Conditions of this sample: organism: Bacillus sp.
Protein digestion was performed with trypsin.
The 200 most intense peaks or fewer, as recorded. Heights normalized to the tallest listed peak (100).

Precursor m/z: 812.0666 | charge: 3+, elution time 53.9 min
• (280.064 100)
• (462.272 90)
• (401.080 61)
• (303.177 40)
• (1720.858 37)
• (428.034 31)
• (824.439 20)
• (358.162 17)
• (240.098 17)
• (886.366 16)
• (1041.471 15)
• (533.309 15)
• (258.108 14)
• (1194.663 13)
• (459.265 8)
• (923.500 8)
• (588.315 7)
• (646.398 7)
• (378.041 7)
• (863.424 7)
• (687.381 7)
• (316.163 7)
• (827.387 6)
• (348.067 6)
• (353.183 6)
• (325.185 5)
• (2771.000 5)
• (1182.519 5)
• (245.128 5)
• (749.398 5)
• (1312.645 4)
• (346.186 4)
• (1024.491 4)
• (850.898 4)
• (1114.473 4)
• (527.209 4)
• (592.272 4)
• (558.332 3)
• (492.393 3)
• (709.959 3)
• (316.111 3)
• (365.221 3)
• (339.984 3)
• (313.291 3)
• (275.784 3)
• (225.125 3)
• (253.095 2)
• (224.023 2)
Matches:
* EQIEDVPDENAGTIVHVAVDQR, 90%
Neutral mass: 2433.178 Da
Stretches of unproven order: E1-Q2, I3-V6, P7-A11, G12-I14, A18-D20, Q21-R22
Peak assignments: 303.177 is y2, 588.315 is y5, 687.381 is y6, 824.439 is y7, 923.500 is y8, 1194.663 is y11, 1720.858 is y16, 258.108 is b2, 240.098 is b2-H2O, 353.183 is b3-H2O, 358.162 is internal-IED, 527.209 is internal-PDENA